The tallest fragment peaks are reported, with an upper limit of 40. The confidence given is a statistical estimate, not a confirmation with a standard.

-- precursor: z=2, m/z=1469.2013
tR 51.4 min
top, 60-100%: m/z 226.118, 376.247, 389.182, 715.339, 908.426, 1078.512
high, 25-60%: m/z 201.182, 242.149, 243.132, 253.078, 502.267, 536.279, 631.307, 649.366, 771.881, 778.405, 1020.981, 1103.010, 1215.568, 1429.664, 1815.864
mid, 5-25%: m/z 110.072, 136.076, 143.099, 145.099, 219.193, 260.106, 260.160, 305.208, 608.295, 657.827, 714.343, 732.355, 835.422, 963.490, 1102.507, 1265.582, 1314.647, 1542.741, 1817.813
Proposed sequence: [+304.2054]-AC[+57.0215]IEGGADHVDISGEPQYLETMQL
Reliability: 0.99
Other possibilities: none close
Elemental formula: C118[13C]7H197N32[15N]O44S2 | Calculated monoisotopic mass: 2936.3839 Da | Cleavages seen: 15 of 23 | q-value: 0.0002 | Taxon: Penaeus vannamei | Precursor neutral mass: 2936.388 Da | Peptide ends: one end was not made by the enzyme
Assignments: 260.160 = y2 | 376.247 = b1 | 536.279 = b2 | 649.366 = b3 | 778.405 = b4 | 835.422 = b5 | 963.490 = b7 | 1078.512 = b8 | 1215.568 = b9 | 1314.647 = b10 | 1429.664 = b11 | 1542.741 = b12 | 771.881 = b12++ | 1815.864 = b15 | 908.426 = b15++ | 1020.981 = b17++ | 1102.507 = b18++ | 242.149 = y2-H2O | 243.132 = y2-NH3 | 1265.582 = b21-NH3++ | 226.118 = int PQ | 260.106 = int MQ | 389.182 = int PQY | 502.267 = int PQYL | 631.307 = int PQYLE | 732.355 = int PQYLET | 110.072 = imm H | 136.076 = imm Y | 1103.010 = b18++ isotope

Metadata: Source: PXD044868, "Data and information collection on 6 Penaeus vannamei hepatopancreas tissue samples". Sample: Penaeus vannamei. Experimental condition: material: hepatopancreas; treatment: white spot syndrome virus infection; time: 12 h post infection. Digestion enzyme: trypsin. Mass spectrometer: Q Exactive HF.